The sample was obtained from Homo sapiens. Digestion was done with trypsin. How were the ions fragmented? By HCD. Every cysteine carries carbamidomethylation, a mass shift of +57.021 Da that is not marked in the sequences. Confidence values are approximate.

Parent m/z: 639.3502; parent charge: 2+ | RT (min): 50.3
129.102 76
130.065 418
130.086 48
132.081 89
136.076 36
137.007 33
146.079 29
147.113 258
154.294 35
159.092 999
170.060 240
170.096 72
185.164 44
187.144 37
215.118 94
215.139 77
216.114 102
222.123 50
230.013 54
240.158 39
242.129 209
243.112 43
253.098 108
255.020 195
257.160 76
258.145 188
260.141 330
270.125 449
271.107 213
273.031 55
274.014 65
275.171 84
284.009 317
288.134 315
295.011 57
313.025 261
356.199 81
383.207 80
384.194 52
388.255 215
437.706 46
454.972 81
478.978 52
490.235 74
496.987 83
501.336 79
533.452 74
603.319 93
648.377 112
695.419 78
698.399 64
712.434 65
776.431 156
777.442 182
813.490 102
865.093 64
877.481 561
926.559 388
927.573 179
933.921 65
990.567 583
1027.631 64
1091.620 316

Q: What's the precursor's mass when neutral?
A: Result 1276.686 Da; calc: (m/z − 1.00728) × 2.

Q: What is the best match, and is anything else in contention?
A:
* WTLTQM[Oxidation]LLQK (confidence 0.99)

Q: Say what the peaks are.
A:
  147.113 y1
  275.171 y2
  388.255 y3
  501.336 y4
  648.377 y5
  776.431 y6
  877.481 y7
  990.567 y8
  1091.620 y9
  288.134 b2
  129.102 y1-H2O
  130.086 y1-NH3
  257.160 y2-H2O
  258.145 y2-NH3
  712.434 y6-CH4SO
  270.125 b2-H2O
  383.207 b3-H2O
  260.141 a2
  187.144 internal TL-CO
  215.139 internal TL
  490.235 internal LTQM[Oxidation]
  159.092 imm. W

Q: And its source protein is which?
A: Solute carrier family 35 member C2 (SLC35C2, Q9NQQ7), residues 180 to 189.